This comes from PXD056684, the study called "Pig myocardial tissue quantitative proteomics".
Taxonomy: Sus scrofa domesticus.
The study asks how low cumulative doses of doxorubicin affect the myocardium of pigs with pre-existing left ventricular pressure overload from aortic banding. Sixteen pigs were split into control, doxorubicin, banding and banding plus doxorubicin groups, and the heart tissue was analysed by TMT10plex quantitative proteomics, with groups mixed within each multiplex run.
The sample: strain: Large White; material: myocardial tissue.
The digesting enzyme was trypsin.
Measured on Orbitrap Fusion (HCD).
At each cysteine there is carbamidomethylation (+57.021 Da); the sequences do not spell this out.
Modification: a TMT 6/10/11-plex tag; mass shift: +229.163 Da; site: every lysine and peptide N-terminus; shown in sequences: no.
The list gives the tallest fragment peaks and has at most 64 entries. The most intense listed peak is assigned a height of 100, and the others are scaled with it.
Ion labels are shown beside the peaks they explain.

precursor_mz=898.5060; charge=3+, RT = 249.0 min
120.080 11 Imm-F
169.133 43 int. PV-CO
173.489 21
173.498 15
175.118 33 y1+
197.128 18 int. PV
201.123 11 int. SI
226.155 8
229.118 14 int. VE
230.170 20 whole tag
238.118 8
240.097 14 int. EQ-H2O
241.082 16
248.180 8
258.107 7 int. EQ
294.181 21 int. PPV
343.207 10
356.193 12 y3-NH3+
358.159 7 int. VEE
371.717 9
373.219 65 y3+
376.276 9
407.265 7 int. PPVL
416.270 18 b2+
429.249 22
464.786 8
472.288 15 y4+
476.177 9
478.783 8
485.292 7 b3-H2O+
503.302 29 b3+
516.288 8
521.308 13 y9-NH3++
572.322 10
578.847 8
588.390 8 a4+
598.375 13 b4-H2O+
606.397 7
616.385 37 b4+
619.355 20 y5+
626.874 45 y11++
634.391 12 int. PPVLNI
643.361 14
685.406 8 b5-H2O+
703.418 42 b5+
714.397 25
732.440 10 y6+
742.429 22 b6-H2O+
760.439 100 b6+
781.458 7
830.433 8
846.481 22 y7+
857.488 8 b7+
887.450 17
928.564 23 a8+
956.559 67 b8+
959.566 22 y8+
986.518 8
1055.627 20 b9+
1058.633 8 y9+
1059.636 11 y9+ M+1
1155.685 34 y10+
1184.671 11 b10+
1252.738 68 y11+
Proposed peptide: SVSISGPVVEEQPPVLNIFVPTR
How sure: confident
Other candidates: none
Elemental formula: C120[13C]4H202N29[15N]O36
Calculated monoisotopic mass: 2692.5003 Da
Mass error: -1.5 ppm
Bond coverage: 19 of 22